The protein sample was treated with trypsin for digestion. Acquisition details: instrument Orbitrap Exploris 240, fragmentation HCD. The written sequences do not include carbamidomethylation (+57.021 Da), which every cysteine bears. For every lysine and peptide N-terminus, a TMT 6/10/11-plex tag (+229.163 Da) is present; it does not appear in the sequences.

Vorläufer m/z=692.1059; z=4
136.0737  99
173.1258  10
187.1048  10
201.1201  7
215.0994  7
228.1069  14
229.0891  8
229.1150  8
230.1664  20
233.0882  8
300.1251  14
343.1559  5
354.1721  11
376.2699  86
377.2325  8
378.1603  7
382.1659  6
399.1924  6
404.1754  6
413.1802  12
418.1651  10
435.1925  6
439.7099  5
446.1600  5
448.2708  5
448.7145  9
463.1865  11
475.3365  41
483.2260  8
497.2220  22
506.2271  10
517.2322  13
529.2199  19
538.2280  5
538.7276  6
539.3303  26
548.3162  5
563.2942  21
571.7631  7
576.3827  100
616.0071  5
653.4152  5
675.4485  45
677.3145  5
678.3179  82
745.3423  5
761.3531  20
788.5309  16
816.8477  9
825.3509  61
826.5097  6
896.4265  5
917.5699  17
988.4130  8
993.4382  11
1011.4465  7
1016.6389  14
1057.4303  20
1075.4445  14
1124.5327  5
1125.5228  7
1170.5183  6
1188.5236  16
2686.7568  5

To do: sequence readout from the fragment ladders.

The neutral mass of the precursor (m/z 692.1059, 4+) is 2764.394 Da.

y series, reading in from the C-terminus, initial value water plus a proton (19.018):
y1 376.2699: +357.2521 = K(+229.16)
y2 475.3365: +99.0666 = V
y3 576.3827: +101.0462 = T
y4 675.4485: +99.0658 = V
y5 788.5309: +113.0824 = L/I
y6 917.5699: +129.0390 = E
y7 1016.6389: +99.0690 = V
Taking the last y ion from MH+ leaves 1748.76 = residues not identified by this step

b ladder from the N-terminus, baseline proton = 1.007:
b1 377.2325: +376.2252 = F with the terminal +229.16
b2 448.2708: +71.0383 = A
b3 563.2942: +115.0234 = D
b4 678.3179: +115.0237 = D
b5 825.3509: +147.0330 = M(+15.99)
b6 988.4130: +163.0621 = Y
b7 1075.4445: +87.0315 = S
b8 1188.5236: +113.0791 = L/I

The complement of y 1016.6389 lies 561.25 from b 1188.5236: residues not identified by this step

The steps fix FADDM[+15.9949]YSL[gap 561.25]VELVTVK, where a mass stands for residues that they leave open. I and L are not distinguished.

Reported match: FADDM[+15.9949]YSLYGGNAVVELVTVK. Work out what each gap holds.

YGGNAV accounts for the 561.25 gap (calc. 561.255).
The peptide's calculated mass is 2764.440 Da.

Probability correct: 99%
Assignments: 136.0737: Imm-Y | 173.1258: int SL-CO | 201.1201: int SL | 229.0891: int GGN | 229.1150: int VE | 230.1664: tag ion | 300.1251: int GGNA | 376.2699: y_1 | 377.2325: b_1 | 448.2708: b_2 | 475.3365: y_2 | 563.2942: b_3 | 576.3827: y_3 | 675.4485: y_4 | 678.3179: b_4 | 761.3531: b_5-CH4SO | 788.5309: y_5 | 825.3509: b_5 | 917.5699: y_6 | 988.4130: b_6 | 1011.4465: b_7-CH4SO | 1016.6389: y_7 | 1057.4303: b_7-H2O | 1075.4445: b_7 | 1124.5327: b_8-CH4SO | 1170.5183: b_8-H2O | 1188.5236: b_8